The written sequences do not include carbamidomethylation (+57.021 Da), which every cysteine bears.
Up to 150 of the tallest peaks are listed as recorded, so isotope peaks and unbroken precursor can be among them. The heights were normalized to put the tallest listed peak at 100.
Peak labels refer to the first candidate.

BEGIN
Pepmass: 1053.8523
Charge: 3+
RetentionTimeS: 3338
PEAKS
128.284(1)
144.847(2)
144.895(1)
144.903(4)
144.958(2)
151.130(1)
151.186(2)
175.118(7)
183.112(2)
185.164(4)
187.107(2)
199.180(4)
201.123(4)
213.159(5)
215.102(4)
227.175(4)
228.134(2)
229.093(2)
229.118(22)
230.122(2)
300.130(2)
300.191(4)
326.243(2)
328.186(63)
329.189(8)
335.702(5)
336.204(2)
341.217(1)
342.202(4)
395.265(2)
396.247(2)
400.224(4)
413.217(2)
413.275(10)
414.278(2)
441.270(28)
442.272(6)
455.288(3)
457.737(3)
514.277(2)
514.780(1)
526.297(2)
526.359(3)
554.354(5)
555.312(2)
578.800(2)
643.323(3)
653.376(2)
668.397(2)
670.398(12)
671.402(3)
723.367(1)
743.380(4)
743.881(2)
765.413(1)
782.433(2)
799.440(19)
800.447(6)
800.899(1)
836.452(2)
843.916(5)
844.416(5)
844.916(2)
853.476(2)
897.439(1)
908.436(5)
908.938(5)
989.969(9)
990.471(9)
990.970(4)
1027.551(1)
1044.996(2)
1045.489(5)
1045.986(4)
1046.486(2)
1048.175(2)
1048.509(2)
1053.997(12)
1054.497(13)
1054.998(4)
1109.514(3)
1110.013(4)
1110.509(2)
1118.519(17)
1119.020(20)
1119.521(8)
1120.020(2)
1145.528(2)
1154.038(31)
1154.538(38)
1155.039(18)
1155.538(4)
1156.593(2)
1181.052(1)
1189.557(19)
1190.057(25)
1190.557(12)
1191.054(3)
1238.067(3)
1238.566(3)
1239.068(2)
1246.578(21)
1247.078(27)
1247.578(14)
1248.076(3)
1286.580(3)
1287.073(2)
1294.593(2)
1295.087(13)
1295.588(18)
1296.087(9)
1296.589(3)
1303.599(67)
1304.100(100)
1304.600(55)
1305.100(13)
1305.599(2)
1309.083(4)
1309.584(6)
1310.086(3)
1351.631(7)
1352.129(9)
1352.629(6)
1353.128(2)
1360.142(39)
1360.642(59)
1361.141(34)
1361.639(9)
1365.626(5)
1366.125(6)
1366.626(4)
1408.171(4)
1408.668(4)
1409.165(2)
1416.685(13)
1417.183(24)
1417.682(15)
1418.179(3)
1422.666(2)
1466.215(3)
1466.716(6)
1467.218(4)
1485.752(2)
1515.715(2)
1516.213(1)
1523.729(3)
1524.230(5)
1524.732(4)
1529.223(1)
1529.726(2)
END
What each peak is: 1304.10: y22 2+ 13C, 1303.60: y22 2+, 328.19: b3, 1360.64: y23 2+ 13C, 1304.60: y22 2+ 13C2, 1360.14: y23 2+, 1154.54: y19 2+ 13C, 1361.14: y23 2+ 13C2, 1154.04: y19 2+, 441.27: b4, 1247.08: y21 2+ 13C, 1190.06: y20 2+ 13C, 1417.18: y24 2+ 13C, 229.12: b2, 1246.58: y21 2+, 1119.02: y18 2+ 13C, 1189.56: y20 2+, 799.44: y6, 1295.59: y22-NH3 2+ 13C, 1155.04: y19 2+ 13C2, 1118.52: y18 2+, 1417.68: y24 2+ 13C2, 1247.58: y21 2+ 13C2, 1295.09: y22-NH3 2+, 1416.69: y24 2+, 1305.10: y22 2+ 13C3, 1190.56: y20 2+ 13C2, 670.40: y5, 413.28: a4, 1296.09: y22-NH3 2+ 13C2, 989.97: y16 2+, 1361.64: y23 2+ 13C3, 1352.13: y23-NH3 2+ 13C, 990.47: y16 2+ 13C, 329.19: b3 13C, 1119.52: y18 2+ 13C2, 1351.63: y23-NH3 2+, 175.12: y1, 1466.72: y25 2+ 13C, 1352.63: y23-NH3 2+ 13C2, 800.45: y6 13C, 442.27: b4 13C, 843.92: y14 2+, 213.16: internal VL, 335.70: y5 2+, 908.44: y15 2+, 1045.49: y17-NH3 2+, 1524.23: y26 2+ 13C, 908.94: y15 2+ 13C, 554.35: b5, 844.42: y14 2+ 13C, 185.16: internal VL-CO, 1524.73: y26 2+ 13C2, 1045.99: y17-NH3 2+ 13C, 300.19: a3, 199.18: internal LI-CO, 1155.54: y19 2+ 13C3, 400.22: y6 2+, 1408.67: y24-NH3 2+ 13C, 201.12: a2, 1110.01: y18-H2O 2+ 13C, 990.97: y16 2+ 13C2, 227.18: internal LI, 1408.17: y24-NH3 2+, 743.38: y12 2+, 1467.22: y25 2+ 13C2, 215.10: internal DV, 1238.07: y21-NH3 2+, 1109.51: y18-H2O 2+, 1418.18: y24 2+ 13C3, 1238.57: y21-NH3 2+ 13C, 1248.08: y21 2+ 13C3, 1466.22: y25 2+, 671.40: y5 13C, 1523.73: y26 2+, 457.74: y7 2+, 643.32: y10 2+, 1191.05: y20 2+ 13C3, 526.36: a5, 1296.59: y22-NH3 2+ 13C3, 514.28: y8 2+, 300.13: internal NNA, 578.80: y9 2+, 1485.75: y12, 853.48: b8, 782.43: b7, 1409.17: y24-NH3 2+ 13C2, 229.09: internal NN, 1156.59: y9, 743.88: y12 2+ 13C, 1110.51: y18-H2O 2+ 13C2, 228.13: internal IN, 1353.13: y23-NH3 2+ 13C3, 1239.07: y21-NH3 2+ 13C2, 1145.53: y19-NH3 2+, 1120.02: y18 2+ 13C3, 1294.59: y22-H2O 2+, 844.92: y14 2+ 13C2, 1046.49: y17-NH3 2+ 13C2, 336.20: y5 2+ 13C, 1048.18: precursor-NH3 3+, 414.28: a4 13C, 187.11: internal DV-CO, 1045.00: y17-H2O 2+, 1048.51: precursor-NH3 3+ 13C, 668.40: b6, 230.12: b2 13C, 326.24: internal VLI, 836.45: b8-NH3, 653.38: y5-NH3, 897.44: y7-NH3, 514.78: y8 2+ 13C, 341.22: internal LIN, 765.41: b7-NH3, 1027.55: y8
Assignment: IDVLINNAAEQYESNSIEEIDEPRLER (very strong, 99%)
Chemical formula: C134H215N37O51
Calculated mass: 3158.5368 Da
Share of listed intensity explained: 92%
Order taken from the database: E10-Q11, S14-N15, S16-I17, P23-E26

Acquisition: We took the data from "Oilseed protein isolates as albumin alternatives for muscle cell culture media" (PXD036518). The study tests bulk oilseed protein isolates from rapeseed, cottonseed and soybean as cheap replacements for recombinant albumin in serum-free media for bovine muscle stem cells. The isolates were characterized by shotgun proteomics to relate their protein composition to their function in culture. Sample details: organism: Brassica napus; material: rapeseed protein isolate; extract: alkaline extraction, acid precipitation, soluble at pH 7.2, ultrafiltration 3 kDa. Digestion protease: trypsin. The peptide ions were fragmented by HCD; the mass spectrometer was Orbitrap Exploris 480.